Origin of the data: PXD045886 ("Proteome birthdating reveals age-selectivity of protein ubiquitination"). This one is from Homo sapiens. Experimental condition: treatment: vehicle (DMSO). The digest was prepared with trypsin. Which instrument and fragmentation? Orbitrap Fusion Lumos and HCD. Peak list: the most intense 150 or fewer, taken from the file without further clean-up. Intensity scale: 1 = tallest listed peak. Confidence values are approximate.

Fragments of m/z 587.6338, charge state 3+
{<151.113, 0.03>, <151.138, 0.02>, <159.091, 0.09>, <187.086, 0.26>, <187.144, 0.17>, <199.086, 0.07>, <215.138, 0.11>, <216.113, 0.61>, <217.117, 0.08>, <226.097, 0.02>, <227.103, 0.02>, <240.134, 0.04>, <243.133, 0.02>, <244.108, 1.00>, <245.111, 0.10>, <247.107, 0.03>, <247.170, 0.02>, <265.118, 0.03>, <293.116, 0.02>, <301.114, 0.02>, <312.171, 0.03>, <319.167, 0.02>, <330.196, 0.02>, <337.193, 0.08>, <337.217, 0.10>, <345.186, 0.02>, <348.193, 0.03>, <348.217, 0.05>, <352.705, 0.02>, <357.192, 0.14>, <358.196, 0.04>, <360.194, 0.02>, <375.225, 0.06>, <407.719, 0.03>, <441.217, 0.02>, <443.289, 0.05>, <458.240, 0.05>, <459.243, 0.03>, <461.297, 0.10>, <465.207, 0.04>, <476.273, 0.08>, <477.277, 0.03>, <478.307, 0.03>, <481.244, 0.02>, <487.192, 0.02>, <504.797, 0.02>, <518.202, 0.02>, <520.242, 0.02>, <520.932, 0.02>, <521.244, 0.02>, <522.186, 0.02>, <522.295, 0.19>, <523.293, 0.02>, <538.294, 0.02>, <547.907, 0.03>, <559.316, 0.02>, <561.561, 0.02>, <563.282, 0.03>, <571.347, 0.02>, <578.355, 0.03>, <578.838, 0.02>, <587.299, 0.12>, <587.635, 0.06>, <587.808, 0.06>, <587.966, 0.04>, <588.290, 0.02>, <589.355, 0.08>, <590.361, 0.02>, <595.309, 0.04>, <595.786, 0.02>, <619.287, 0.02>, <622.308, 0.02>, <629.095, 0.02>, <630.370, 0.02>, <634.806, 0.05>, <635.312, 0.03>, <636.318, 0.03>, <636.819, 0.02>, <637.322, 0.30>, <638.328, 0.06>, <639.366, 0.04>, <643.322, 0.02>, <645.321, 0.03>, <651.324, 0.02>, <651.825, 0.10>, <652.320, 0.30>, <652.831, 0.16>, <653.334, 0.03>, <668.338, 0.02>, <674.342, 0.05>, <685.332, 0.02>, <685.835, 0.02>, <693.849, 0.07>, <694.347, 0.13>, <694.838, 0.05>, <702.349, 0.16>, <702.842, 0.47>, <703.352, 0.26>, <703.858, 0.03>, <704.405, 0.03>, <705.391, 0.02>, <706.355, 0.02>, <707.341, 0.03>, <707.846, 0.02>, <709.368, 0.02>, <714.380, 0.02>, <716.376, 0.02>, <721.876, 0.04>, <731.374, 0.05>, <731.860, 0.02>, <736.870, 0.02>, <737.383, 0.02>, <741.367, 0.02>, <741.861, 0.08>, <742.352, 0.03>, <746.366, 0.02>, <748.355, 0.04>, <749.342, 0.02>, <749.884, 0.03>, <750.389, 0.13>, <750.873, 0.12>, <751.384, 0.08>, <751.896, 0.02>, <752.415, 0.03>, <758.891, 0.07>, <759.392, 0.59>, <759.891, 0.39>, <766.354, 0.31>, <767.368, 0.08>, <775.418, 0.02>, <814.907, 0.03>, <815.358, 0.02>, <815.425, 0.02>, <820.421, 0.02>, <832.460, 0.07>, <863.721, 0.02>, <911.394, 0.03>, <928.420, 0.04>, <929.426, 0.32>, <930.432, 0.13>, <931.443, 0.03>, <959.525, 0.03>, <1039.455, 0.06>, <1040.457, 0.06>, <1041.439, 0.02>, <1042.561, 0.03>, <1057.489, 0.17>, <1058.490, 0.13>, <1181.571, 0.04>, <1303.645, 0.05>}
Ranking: unknown
Measured neutral mass: 1759.880 Da